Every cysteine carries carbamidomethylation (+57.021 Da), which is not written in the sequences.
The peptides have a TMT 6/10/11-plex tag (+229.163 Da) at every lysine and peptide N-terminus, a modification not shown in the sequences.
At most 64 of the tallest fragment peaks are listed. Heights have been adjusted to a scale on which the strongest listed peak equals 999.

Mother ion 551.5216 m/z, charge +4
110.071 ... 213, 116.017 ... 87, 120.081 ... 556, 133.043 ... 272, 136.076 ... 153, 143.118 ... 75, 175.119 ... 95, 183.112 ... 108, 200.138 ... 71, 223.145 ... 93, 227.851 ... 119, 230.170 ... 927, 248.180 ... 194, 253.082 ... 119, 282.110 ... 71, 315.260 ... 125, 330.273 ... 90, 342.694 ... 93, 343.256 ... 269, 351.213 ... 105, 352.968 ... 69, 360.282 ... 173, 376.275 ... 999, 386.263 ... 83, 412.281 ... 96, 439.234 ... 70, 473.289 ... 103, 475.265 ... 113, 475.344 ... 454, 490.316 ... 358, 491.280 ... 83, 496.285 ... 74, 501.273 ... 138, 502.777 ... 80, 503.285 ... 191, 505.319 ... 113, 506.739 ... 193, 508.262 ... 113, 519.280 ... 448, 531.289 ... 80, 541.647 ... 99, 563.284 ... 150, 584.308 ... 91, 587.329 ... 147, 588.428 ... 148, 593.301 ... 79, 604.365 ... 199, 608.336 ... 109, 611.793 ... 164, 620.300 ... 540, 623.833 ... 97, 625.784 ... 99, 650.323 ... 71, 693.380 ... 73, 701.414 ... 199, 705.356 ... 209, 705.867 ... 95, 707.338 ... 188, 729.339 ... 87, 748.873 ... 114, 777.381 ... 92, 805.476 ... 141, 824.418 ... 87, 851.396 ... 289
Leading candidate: LCM[Oxidation]GSGLNLCEPNNK, carrying a sodium ion in place of a proton (+21.982 Da) at an undetermined site, 0.90
Protein match: Serotransferrin (TF, P02787)
Protein positions: 516-530
Taxon: Homo sapiens
Measured neutral mass: 2202.057 Da
Ion assignments: {"376.275": "y1 +K", "490.316": "y2 +N", "604.365": "y3 +N", "701.414": "y4 +P", "351.213": "y4(2+)", "506.739": "y6(2+) +CE[Cation:Na]", "563.284": "y7(2+) +L", "620.300": "y8(2+) +N", "705.356": "y10(2+) +GL", "748.873": "y11(2+) +S", "777.381": "y12(2+) +G", "343.256": "b1 +L", "503.285": "b2 +C", "650.323": "b3 +M[Oxidation]", "707.338": "b4 +G", "851.396": "b6 +SG", "473.289": "y2-NH3", "587.329": "y3-NH3", "342.694": "y4-NH3(2+)", "611.793": "y8-NH3(2+)", "315.260": "a1", "133.043": "C(cam) immonium", "230.170": "cleaved tag"}

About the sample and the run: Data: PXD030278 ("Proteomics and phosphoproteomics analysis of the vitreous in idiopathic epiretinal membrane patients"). Organism: Homo sapiens. Sample details: material: vitreous humor. The peptides result from digestion with trypsin. Instrument: Orbitrap Exploris 480, HCD.